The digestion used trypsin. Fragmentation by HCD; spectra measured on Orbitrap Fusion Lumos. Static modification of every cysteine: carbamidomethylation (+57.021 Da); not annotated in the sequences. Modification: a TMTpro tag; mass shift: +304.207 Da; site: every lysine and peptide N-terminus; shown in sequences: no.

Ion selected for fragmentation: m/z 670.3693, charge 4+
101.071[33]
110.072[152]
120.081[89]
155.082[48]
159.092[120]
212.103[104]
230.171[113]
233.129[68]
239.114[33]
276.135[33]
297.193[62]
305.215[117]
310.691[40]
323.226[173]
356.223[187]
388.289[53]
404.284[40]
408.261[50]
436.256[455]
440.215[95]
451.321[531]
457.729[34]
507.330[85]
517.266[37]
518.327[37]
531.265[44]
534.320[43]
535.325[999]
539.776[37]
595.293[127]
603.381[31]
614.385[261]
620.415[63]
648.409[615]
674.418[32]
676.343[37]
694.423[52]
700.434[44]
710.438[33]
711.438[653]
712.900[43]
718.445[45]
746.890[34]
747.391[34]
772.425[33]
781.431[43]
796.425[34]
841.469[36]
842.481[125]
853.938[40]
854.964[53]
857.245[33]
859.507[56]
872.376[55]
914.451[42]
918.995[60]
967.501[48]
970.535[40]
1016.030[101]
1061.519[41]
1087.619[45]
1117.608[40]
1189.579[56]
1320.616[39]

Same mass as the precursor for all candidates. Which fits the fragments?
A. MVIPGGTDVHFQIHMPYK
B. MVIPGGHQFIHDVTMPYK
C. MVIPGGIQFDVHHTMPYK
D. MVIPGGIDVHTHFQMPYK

The answer is MVIPGGIDVHTHFQMPYK, option D.

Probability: 99%
Assignments: 101.071 [imm Q] | 110.072 [imm H] | 120.081 [imm F] | 155.082 [int(PG)] | 212.103 [int(PGG)] | 239.114 [int(HT)] | 276.135 [int(FQ)] | 305.215 [cleaved tag] | 356.223 [y3++] | 408.261 [a1] | 436.256 [b1] | 440.215 [int(PGGID)] | 451.321 [y1] | 507.330 [a2] | 535.325 [b2] | 614.385 [y2] | 620.415 [a3] | 648.409 [b3] | 711.438 [y3] | 712.900 [b11++] | 746.890 [y9++] | 747.391 [y9++ M+1] | 772.425 [b12-H2O++] | 781.431 [b12++] | 796.425 [y10++] | 842.481 [y4] | 853.938 [y11++] | 854.964 [b13++] | 859.507 [b6] | 918.995 [b14++] | 967.501 [y14++] | 970.535 [y5] | 1016.030 [y15++] | 1087.619 [b8] | 1117.608 [y6]